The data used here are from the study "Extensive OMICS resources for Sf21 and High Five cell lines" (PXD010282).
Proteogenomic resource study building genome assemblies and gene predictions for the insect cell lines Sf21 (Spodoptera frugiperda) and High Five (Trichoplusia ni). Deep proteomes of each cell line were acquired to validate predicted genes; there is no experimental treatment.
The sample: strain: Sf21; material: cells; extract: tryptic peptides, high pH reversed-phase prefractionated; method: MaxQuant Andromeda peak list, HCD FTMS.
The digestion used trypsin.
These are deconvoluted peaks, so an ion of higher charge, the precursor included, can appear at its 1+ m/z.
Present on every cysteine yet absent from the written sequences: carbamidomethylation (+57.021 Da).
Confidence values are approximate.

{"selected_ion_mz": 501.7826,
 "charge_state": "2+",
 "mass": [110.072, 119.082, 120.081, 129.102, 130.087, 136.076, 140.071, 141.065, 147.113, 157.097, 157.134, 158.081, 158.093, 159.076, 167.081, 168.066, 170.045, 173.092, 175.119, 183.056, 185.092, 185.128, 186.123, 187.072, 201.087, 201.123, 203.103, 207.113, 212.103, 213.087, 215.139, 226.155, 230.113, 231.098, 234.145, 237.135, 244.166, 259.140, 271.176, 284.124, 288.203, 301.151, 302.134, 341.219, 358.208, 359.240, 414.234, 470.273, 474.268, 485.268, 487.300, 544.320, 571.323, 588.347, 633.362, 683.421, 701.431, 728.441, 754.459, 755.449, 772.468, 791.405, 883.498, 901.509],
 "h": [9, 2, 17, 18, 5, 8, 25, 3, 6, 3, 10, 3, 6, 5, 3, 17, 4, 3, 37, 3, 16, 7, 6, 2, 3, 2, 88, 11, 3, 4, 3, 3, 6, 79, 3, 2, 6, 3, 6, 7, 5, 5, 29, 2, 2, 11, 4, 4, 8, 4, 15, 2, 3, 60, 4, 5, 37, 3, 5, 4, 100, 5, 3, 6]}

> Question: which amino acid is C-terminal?
That is arginine (R).

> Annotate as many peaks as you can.
  157.134 int AL-CO
  158.093 y1-NH3
  173.092 int EA-CO
  175.119 y1
  185.128 int AL
  201.087 int EA
  203.103 a2
  212.103 int TQ-H2O
  213.087 b2-H2O
  215.139 int LT
  230.113 int TQ
  231.098 b2
  271.176 y2-NH3
  284.124 b3-H2O
  288.203 y2
  301.151 int TQA
  302.134 b3
  359.240 y3
  414.234 int ALTQ
  470.273 y4-NH3
  487.300 y4
  571.323 y5-NH3
  588.347 y5
  683.421 y6-H2O
  701.431 y6
  754.459 y7-H2O
  772.468 y7
  883.498 y8-H2O
  901.509 y8

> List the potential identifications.
TEALTQAIR, probability 99%